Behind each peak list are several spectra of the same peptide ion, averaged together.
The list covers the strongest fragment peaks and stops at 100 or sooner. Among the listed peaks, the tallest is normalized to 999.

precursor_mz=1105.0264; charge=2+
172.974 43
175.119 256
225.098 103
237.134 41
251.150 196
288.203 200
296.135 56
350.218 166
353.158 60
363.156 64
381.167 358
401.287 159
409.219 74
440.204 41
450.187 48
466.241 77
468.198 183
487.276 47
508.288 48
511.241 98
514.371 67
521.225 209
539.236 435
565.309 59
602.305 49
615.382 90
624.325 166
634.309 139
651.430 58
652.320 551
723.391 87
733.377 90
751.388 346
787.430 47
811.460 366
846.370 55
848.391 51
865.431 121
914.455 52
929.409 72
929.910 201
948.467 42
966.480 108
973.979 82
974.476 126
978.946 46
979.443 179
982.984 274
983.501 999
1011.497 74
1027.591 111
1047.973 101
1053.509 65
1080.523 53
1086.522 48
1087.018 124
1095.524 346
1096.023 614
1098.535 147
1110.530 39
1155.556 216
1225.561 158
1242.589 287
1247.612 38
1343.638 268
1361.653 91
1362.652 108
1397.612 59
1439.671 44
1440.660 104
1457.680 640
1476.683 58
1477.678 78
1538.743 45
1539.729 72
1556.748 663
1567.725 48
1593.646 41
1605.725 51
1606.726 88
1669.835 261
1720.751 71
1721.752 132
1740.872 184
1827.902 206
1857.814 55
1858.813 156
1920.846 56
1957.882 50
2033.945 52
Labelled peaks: {"y1+": 175.119, "y2+": 288.203, "y3+": 401.287, "y4+": 514.371, "y5+": 651.430, "y6+": 811.460, "y8+": 983.501, "y9+": 1098.535, "y10+": 1155.556, "y11+": 1242.589, "y12+": 1343.638, "b3+": 381.167, "b4+": 468.198, "b5+": 539.236, "b6+": 652.320, "b7+": 751.388, "y8-NH3+": 966.480, "y9-H2O+": 1080.523, "y11-NH3+": 1225.561, "y13-H2O+": 1440.660, "y14-H2O+": 1539.729, "y18-H2O++": 974.476, "b3-H2O+": 363.156, "b4-H2O+": 450.187, "b5-H2O+": 521.225, "b6-H2O+": 634.309, "b7-H2O+": 733.377, "a4+": 440.204, "a5+": 511.241, "a6+": 624.325, "a7+": 723.391, "parent-H2O++": 1096.023, "int HS": 225.098, "int HI": 251.150, "int HSA": 296.135, "int GHSA": 353.158, "int HSAI": 409.219}
Suggested sequence: WGHSAIVN[+0.9840]TSGN[+0.9840]GDC[+57.0215]HIILR, probability 98%
Monoisotopic mass: 2208.0382 Da
Share of listed intensity explained: 56%
Backbone bonds with an ion: 16 of 19
Species: Escherichia coli
Order not fixed by the main ion series: W1-H3, G13-D14

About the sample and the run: In terms of species, the sample is from Escherichia coli. Fragmentation = HCD.